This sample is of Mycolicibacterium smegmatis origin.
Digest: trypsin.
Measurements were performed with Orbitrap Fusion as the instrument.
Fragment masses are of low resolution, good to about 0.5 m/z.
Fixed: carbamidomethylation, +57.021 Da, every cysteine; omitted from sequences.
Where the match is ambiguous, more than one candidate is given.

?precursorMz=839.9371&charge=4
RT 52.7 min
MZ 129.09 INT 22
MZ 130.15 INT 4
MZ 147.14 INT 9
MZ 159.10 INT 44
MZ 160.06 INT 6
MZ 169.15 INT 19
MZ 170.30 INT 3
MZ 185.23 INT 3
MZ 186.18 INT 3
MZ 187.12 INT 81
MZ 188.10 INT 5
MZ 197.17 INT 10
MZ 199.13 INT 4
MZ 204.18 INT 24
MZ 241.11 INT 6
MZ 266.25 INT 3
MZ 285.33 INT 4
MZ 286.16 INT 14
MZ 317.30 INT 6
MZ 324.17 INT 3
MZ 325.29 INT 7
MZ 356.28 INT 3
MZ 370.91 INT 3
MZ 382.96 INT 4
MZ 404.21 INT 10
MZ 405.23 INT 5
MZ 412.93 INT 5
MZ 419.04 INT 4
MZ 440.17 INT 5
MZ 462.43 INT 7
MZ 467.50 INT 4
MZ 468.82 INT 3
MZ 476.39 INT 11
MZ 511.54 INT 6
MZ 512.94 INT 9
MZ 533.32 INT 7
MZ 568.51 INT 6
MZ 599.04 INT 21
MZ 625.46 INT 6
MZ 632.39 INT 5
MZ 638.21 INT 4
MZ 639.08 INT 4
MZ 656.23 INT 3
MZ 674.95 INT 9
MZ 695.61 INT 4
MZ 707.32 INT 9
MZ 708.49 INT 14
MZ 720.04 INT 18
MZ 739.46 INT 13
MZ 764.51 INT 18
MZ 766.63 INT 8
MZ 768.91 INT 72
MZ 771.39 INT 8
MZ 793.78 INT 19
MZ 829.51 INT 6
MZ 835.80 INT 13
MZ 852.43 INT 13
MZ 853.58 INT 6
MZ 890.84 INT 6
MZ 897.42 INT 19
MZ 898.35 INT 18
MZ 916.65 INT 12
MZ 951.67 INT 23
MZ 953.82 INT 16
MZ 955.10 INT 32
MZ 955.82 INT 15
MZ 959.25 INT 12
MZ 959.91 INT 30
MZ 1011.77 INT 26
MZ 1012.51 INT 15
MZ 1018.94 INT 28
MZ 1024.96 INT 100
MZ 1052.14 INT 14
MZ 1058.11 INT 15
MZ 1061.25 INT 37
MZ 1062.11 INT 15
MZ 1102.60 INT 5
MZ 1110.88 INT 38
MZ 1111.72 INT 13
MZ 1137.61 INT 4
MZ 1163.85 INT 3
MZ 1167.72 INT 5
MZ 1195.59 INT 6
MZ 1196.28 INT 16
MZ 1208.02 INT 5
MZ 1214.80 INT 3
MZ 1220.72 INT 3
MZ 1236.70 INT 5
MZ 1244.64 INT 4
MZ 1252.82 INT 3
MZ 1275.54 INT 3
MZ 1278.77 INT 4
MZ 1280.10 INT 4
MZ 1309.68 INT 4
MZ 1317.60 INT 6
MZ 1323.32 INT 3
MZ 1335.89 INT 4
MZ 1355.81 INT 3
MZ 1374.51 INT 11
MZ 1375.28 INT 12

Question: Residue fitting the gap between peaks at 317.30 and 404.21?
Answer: The distance between the peaks is 86.91, which fits the residue mass of serine (S), 87.03.

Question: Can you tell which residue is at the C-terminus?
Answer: Lysine, K.

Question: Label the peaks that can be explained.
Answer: 147.14 -> y1 +K, 204.18 -> y2 +G, 317.30 -> y3 +L, 404.21 -> y4 +S, 533.32 -> y5 +E, 632.39 -> y6 +V, 897.42 -> y16++, 599.04 -> y16+++, 955.10 -> y17++ +D, 1011.77 -> y18++ +L, 674.95 -> y18+++, 1061.25 -> y19++ +V, 1110.88 -> y20++ +V, 1195.59 -> y22++ +GL, 1252.82 -> y23++ +N, 1374.51 -> y25++ +DQ, 916.65 -> y25+++, 959.25 -> y26+++ +K, 1024.96 -> y28+++ +PV, 187.12 -> b2 +SV, 286.16 -> b3 +V, 512.94 -> b10++, 1137.61 -> b11 +L, 1236.70 -> b12 +V, 1335.89 -> b13 +V, 129.09 -> y1-H2O, 186.18 -> y2-H2O, 169.15 -> b2-H2O, 708.49 -> b7-NH3, 159.10 -> a2, 707.32 -> b7-H2O or y13++

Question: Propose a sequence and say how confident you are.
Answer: SVVPVKDQNGLVVLDHDEHMRPGTTVESLGK
Est. probability: 99%

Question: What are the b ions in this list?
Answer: b2, b3, b10, b11, b12 and b13.

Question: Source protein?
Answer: Acetyl-CoA acetyltransferase (MSMEG_5721, A0R466), residues 190 to 220.